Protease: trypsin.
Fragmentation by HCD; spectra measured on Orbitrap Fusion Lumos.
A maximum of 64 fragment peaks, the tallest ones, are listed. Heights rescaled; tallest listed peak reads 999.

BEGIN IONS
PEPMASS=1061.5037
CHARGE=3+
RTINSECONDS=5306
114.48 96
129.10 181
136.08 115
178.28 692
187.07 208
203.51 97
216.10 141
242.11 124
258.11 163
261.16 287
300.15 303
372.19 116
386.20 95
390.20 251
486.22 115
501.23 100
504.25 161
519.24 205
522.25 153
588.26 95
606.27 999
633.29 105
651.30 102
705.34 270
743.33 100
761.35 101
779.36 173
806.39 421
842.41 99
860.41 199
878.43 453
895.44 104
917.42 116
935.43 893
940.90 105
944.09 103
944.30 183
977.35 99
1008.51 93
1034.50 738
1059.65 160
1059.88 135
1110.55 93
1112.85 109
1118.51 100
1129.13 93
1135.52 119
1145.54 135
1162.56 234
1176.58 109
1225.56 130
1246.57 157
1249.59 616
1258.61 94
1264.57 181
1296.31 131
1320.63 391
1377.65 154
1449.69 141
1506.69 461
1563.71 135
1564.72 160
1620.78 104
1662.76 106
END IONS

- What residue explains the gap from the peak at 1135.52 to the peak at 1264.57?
  The gap is 129.05, which matches glutamate (E), residue mass 129.04.

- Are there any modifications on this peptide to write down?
  Nope.

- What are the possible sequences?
  GTTYVEQVQEELGELGEASQVETVSEENK - 0.99

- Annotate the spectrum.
  129.10 [y1-H2O]; 136.08 [immonium Y]; 187.07 [GE internal]; 216.10 [SQ internal]; 242.11 [b3-H2O]; 258.11 [EQ internal]; 261.16 [y2]; 300.15 [ELG internal]; 372.19 [y3-H2O]; 386.20 [ASQV internal]; 390.20 [y3]; 486.22 [VQEE internal]; 501.23 [y4-H2O]; 504.25 [b5-H2O]; 519.24 [y4]; 522.25 [b5]; 588.26 [y5-H2O]; 606.27 [y5]; 633.29 [b6-H2O]; 651.30 [b6]; 705.34 [y6]; 761.35 [b7-H2O]; 779.36 [b7]; 806.39 [y7]; 860.41 [b8-H2O]; 878.43 [b8]; 917.42 [y8-H2O]; 935.43 [y8]; 1034.50 [y9]; 1118.51 [b10-NH3]; 1135.52 [b10]; 1162.56 [y10]; 1249.59 [y11]; 1264.57 [b11]; 1320.63 [y12]; 1377.65 [b12]; 1506.69 [y14]; 1563.71 [b14]; 1564.72 [b14 iso1]

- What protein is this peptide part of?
  Oxysterol-binding protein-related protein 5 (OSBPL5, Q9H0X9), residues 340 to 368.

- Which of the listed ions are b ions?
  b5, b6, b7, b8, b10, b11, b12 and b14.

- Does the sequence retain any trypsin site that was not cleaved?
  The peptide contains none.